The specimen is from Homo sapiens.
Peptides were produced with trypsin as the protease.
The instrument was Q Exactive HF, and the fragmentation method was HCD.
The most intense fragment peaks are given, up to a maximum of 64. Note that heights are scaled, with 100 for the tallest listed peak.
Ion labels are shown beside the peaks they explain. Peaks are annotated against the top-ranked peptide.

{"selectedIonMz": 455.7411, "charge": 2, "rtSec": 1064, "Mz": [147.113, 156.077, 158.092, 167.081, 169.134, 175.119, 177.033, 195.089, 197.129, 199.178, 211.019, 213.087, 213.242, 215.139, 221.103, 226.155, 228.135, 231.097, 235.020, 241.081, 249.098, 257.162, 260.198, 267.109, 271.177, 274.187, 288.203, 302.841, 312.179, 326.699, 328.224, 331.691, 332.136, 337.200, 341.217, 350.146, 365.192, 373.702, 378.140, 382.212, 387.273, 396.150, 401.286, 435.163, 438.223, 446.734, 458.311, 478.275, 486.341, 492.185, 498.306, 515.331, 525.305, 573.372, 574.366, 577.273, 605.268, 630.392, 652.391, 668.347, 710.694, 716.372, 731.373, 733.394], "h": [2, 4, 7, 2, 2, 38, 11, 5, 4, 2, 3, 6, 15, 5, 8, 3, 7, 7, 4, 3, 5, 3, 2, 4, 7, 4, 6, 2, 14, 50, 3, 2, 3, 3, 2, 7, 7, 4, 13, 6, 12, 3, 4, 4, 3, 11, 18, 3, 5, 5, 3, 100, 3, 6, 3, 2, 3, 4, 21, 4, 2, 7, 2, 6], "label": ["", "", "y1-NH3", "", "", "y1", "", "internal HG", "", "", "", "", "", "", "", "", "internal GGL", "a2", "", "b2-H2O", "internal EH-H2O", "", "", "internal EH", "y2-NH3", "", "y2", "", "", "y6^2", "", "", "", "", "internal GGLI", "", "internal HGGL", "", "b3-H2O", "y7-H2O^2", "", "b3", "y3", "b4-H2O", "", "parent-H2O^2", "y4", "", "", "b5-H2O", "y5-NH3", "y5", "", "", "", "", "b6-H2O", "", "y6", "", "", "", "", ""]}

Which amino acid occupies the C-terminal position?
Arginine [R].

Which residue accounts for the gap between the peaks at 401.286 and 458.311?
Gap: 57.025 | Match: glycine (G) | Residue mass: 57.021

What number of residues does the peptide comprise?
8 residues.

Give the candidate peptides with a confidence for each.
EEHGGLIR [0.99]

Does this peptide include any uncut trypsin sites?
No, none.

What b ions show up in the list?
b3.

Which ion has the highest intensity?
Assignment for m/z 515.331: y5, i.e. the last 5 residues (GGLIR), charge 1+.